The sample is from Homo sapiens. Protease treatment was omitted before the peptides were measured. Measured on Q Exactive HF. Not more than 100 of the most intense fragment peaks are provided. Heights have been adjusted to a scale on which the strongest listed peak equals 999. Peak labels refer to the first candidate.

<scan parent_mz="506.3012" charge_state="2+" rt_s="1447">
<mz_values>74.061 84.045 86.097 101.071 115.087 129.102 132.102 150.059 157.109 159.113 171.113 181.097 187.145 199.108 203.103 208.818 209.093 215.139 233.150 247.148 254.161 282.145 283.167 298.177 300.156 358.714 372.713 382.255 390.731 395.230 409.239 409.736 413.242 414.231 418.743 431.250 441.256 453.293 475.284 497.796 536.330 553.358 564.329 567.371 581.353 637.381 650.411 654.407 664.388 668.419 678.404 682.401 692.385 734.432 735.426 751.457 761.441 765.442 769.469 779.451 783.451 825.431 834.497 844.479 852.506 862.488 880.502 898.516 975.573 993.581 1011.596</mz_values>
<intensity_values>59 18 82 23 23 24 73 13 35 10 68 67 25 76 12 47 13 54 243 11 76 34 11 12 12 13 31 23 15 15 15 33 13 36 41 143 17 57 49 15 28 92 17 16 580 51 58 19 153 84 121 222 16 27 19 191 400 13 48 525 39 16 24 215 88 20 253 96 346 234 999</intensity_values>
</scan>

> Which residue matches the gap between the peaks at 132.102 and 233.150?
With a residue mass of 101.048, threonine (T) matches the gap of 101.048.

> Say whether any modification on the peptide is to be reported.
No, none to report.

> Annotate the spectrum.
y1 +L (132.102), y2 +T (233.150), y4 +PT (431.250), b2 +RP (254.161), b3 +K (382.255), b4 +A (453.293), b5 +Q (581.353), b6 +P (678.404), b7 +T (779.451), b8 +T (880.502), y2-H2O (215.139), y4-H2O (413.242), b5-NH3 (564.329), b7-H2O (761.441), b8-H2O (862.488), a5 (553.358), a6 (650.411), a7 (751.457), a8 (852.506), prec (1011.596), int. PT-CO (171.113), int. PT-H2O (181.097), int. PT (199.108), int. TT (203.103), int. PTT-H2O (282.145), int. PTT (300.156), Imm-T (74.061), Imm-Q-NH3 (84.045), Imm-L/I (86.097), Imm-Q (101.071)

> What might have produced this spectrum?
1. RPKAQPTTL: 0.99

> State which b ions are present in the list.
b2, b3, b4, b5, b6, b7 and b8.